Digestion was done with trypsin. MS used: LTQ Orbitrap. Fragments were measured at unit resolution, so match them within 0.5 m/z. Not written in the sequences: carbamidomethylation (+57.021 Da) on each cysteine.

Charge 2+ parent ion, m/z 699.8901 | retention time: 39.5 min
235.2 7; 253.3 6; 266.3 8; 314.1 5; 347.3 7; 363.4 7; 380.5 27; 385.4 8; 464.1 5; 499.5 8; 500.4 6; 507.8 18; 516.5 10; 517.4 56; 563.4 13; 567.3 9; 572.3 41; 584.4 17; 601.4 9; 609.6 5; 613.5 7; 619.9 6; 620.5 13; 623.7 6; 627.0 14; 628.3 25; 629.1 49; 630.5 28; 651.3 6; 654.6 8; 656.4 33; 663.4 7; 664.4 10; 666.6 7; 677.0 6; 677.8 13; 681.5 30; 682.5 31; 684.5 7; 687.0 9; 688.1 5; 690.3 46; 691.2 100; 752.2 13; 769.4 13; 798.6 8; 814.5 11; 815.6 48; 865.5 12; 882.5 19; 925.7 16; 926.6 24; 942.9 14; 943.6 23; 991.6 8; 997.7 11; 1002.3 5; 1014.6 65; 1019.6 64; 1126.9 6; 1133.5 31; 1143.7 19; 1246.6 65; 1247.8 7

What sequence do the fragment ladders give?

The precursor has m/z 699.8901 and charge 2+, which gives a neutral mass of 1397.766 Da.

y series, C-terminal residue first, counted from water plus a proton (19.018):
y2 266.3: +247.3 = perhaps C(+57.02) + S (order unknown)
y3 380.5: +114.2 = N
y4 517.4: +136.9 = H
y5 630.5: +113.1 = L/I
y7 815.6: +185.1 = perhaps A + N, or G + K/Q (order unknown)
y8 943.6: +128.0 = K/Q
y9 1014.6: +71.0 = A
y10 1143.7: +129.1 = E
Whole peptide (MH+) minus the last y ion: 255.1 = perhaps R + V (order unknown)

b ladder as read from the N-terminus, with a proton (1.007) as the base:
b 385.4: +384.4 = residues not identified by this step
b 584.4: +199.0 = perhaps A + K/Q (order unknown)
b 769.4: +185.0 = perhaps A + N, or G + K/Q (order unknown)
b 882.5: +113.1 = L/I
b 1019.6: +137.1 = H
b 1133.5: +113.9 = N
b 1246.6: +113.1 = L/I
From the last b ion up to MH+ less water: 134.2 = residues not identified by this step

Partial sequence: [255.1 Da]EA(K/Q)[185.0 Da]LHNL[134.2 Da]. Mass does not tell L from I, so L stands for either.

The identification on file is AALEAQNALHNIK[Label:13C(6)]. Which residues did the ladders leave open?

255.1: AAL, 255.158 by calculation
185.0: NA, 185.080 by calculation
134.2: K[Label:13C(6)], 134.115 by calculation
The whole peptide comes to 1397.772 Da, against 1397.766 measured.

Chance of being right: 99%
Fragment ions: 691.2: precursor-H2O²⁺ | 1246.6: b12 | 1014.6: y9 | 1019.6: b10 | 517.4: y4 | 629.1: y11²⁺ | 815.6: y7 | 572.3: y10²⁺ | 1133.5: b11 | 630.5: y5 | 380.5: y3 | 926.6: y8-NH3 | 943.6: y8 | 882.5: b9 | 1143.7: y10 | 507.8: y9²⁺ | 584.4: b6 | 769.4: b8 | 563.4: y10-H2O²⁺ | 865.5: b9-NH3 | 997.7: y9-NH3 | 664.4: y12²⁺ | 567.3: b6-NH3 or b11²⁺ | 991.6: a10 | 798.6: y7-NH3 | 385.4: b4 | 266.3: y2 | 363.4: y3-NH3 | 684.5: y6-NH3 | 1247.8: b12 iso1 | 613.5: y5-NH3 | 619.9: y11-H2O²⁺